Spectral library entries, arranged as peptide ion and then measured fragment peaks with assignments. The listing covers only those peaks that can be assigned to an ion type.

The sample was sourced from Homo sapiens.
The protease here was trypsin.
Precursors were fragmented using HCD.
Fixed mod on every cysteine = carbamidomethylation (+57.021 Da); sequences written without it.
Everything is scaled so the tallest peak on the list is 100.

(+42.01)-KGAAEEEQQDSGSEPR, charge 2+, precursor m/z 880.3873
143.118, 8 "a(1)"
175.119, 5 "y(1)"
228.135, 29 "b(2)"
255.145, 6 "y(2)-NH3"
272.123, 3 "int. AAE"
272.172, 66 "y(2)"
299.172, 100 "b(3)"
342.214, 5 "a(4)"
370.210, 26 "b(4)"
401.214, 10 "y(3)"
481.244, 9 "b(5)-H2O"
488.252, 5 "y(4)"
499.249, 23 "b(5)"
545.273, 18 "y(5)"
610.274, 5 "b(6)-H2O"
628.292, 8 "b(6)"
632.299, 32 "y(6)"
747.335, 34 "y(7)"
757.343, 8 "b(7)"
871.386, 23 "precursor-H2O²⁺"
871.881, 34 "precursor-NH3²⁺"
875.389, 43 "y(8)"
885.385, 6 "b(8)"
1003.451, 41 "y(9)"
1128.484, 6 "b(10)"
1132.488, 49 "y(10)"
1261.531, 57 "y(11)"
1390.574, 46 "y(12)"
1461.598, 37 "y(13)"
1532.638, 16 "y(14)"
1589.681, 15 "y(15)"
1590.674, 20 "y(15) iso1"
Probability correct: 0.99

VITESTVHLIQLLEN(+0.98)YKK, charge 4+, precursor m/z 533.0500
110.072, 7 "immonium H"
129.103, 31 "y(1)-H2O"
130.086, 6 "y(1)-NH3"
136.076, 6 "immonium Y"
147.113, 9 "y(1)"
185.165, 100 "a(2)"
187.144, 6 "int. IT-CO"
199.181, 6 "int. LI-CO"
203.103, 45 "int. TE-CO"
213.087, 2 "int. TE-H2O"
213.160, 27 "b(2)"
215.140, 7 "int. IT"
219.640, 5 "y(3)²⁺"
227.176, 4 "int. LI"
231.098, 28 "int. TE"
242.150, 4 "int. IQ"
251.151, 4 "int. HL"
275.209, 12 "y(2)"
292.166, 8 "int. YK"
398.218, 2 "y(6)²⁺"
425.215, 11 "int. STVH"
438.272, 39 "y(3)"
510.280, 4 "y(8)-NH3²⁺"
553.300, 35 "y(4)"
602.341, 7 "b(11)-H2O²⁺"
664.331, 13 "y(5)-H2O"
682.341, 37 "y(5)"
700.404, 12 "y(11)²⁺"
780.433, 9 "b(14)-NH3²⁺"
795.424, 19 "y(6)"
800.463, 4 "y(13)²⁺"
834.980, 2 "y(14)-H2O²⁺"
835.466, 5 "y(14)-NH3²⁺"
843.977, 38 "y(14)²⁺"
899.492, 6 "y(15)-H2O²⁺"
908.504, 24 "y(7)"
959.023, 6 "y(16)²⁺"
959.526, 7 "y(16)²⁺ iso1"
980.548, 2 "b(9)"
1019.544, 5 "y(8)-NH3"
1149.656, 11 "y(9)"
1221.682, 4 "b(11)"
1262.752, 8 "y(10)"
1399.794, 2 "y(11)"
Probability correct: 0.90

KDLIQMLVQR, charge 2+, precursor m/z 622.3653
86.097, 74 "immonium L/I"
101.072, 15 "immonium Q"
101.108, 15 "a(1)"
158.092, 6 "y(1)-NH3"
175.119, 44 "y(1)"
200.140, 3 "int. VQ-CO"
201.123, 5 "int. DL-CO"
226.119, 31 "b(2)-H2O"
227.102, 18 "b(2)-NH3"
228.135, 19 "int. VQ"
229.118, 5 "int. DL"
242.150, 5 "int. IQ"
244.130, 40 "b(2)"
286.152, 11 "y(2)-NH3"
303.179, 18 "y(2)"
339.204, 15 "b(3)-H2O"
340.189, 10 "b(3)-NH3"
357.215, 26 "b(3)"
402.246, 15 "y(3)"
442.304, 19 "a(4)"
452.288, 5 "b(4)-H2O"
470.301, 19 "b(4)"
515.331, 28 "y(4)"
613.356, 11 "precursor-H2O²⁺"
613.852, 19 "precursor-NH3²⁺"
646.371, 49 "y(5)"
757.405, 12 "y(6)-NH3"
774.429, 100 "y(6)"
842.478, 4 "b(7)"
887.517, 50 "y(7)"
1000.598, 46 "y(8)"
1115.624, 51 "y(9)"
Probability correct: 0.99

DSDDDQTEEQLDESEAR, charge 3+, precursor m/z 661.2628
175.071, 12 "a(2)"
175.118, 26 "y(1)"
185.055, 8 "b(2)-H2O"
203.066, 10 "b(2)"
213.086, 8 "int. TE-H2O"
231.096, 4 "int. TE"
240.097, 11 "int. EQ-H2O"
245.077, 8 "int. DE"
246.156, 19 "y(2)"
258.108, 11 "int. EQ"
375.196, 5 "y(3)"
433.117, 4 "b(4)"
462.232, 31 "y(4)"
465.218, 4 "y(8)-H2O²⁺"
530.135, 4 "b(5)-H2O"
530.230, 3 "y(9)-NH3²⁺"
548.147, 8 "b(5)"
573.267, 8 "y(5)-H2O"
591.272, 41 "y(5)"
658.194, 7 "b(6)-H2O"
676.207, 9 "b(6)"
688.284, 6 "y(6)-H2O"
706.297, 100 "y(6)"
759.244, 9 "b(7)-H2O"
760.229, 5 "b(7)-NH3"
777.251, 10 "b(7)"
819.383, 50 "y(7)"
906.291, 4 "b(8)"
930.417, 9 "y(8)-NH3"
947.440, 19 "y(8)"
1035.337, 3 "b(9)"
1076.490, 11 "y(9)"
1163.391, 4 "b(10)"
Probability correct: 0.99

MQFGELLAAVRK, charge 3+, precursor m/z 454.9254
120.081, 14 "immonium F"
147.113, 2 "y(1)"
157.134, 4 "int. LA-CO"
177.102, 1 "int. FG-CO"
185.129, 3 "int. LA"
187.072, 12 "int. GE"
199.181, 1 "int. LL-CO"
205.097, 11 "int. FG"
215.139, 2 "int. EL-CO"
227.176, 1 "int. LL"
232.114, 1 "a(2)"
237.164, 3 "y(4)²⁺"
243.081, 10 "b(2)-NH3"
243.134, 4 "int. EL"
248.139, 5 "int. QF-CO"
260.107, 22 "b(2)"
272.682, 8 "y(5)²⁺"
276.135, 3 "int. QF"
286.188, 1 "y(2)-NH3"
300.155, 13 "int. GEL"
303.215, 5 "y(2)"
327.213, 1 "int. AVR"
329.225, 6 "y(6)²⁺"
334.140, 23 "int. FGE"
385.767, 4 "y(7)²⁺"
398.254, 3 "int. AAVR"
402.284, 11 "y(3)"
407.176, 3 "b(3)"
447.170, 1 "b(4)-NH3"
447.225, 11 "int. FGEL"
450.289, 3 "y(8)²⁺"
462.198, 2 "int. QFGE"
473.321, 42 "y(4)"
478.799, 9 "y(9)²⁺"
527.334, 4 "y(5)-NH3"
543.815, 4 "y(10)-NH3²⁺"
544.358, 100 "y(5)"
552.334, 29 "y(10)²⁺"
565.245, 1 "a(5)"
576.216, 3 "b(5)-NH3"
593.239, 7 "b(5)"
607.358, 15 "y(11)-H2O²⁺"
607.854, 22 "y(11)-NH3²⁺"
616.364, 5 "y(11)²⁺"
640.418, 2 "y(6)-NH3"
657.442, 42 "y(6)"
678.328, 2 "a(6)"
689.304, 2 "b(6)-NH3"
706.325, 8 "b(6)"
770.525, 15 "y(7)"
899.562, 4 "y(8)"
956.591, 13 "y(9)"
Probability correct: 0.99

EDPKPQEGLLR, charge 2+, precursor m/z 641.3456
101.071, 2 "immonium Q"
175.119, 7 "y(1)"
217.082, 2 "a(2)"
226.155, 69 "int. PK"
227.067, 2 "b(2)-H2O"
245.077, 5 "b(2)"
288.204, 1 "y(2)"
324.119, 1 "b(3)-H2O"
341.183, 2 "int. DPK"
355.162, 2 "int. PQE"
406.736, 26 "y(7)²⁺"
458.309, 7 "y(4)"
470.783, 7 "y(8)²⁺"
519.311, 65 "y(9)²⁺"
576.823, 2 "y(10)²⁺"
580.309, 2 "int. PKPQE"
587.352, 4 "y(5)"
632.340, 13 "precursor-H2O²⁺"
715.410, 4 "y(6)"
812.464, 100 "y(7)"
940.561, 2 "y(8)"
1037.616, 3 "y(9)"
Probability correct: 0.99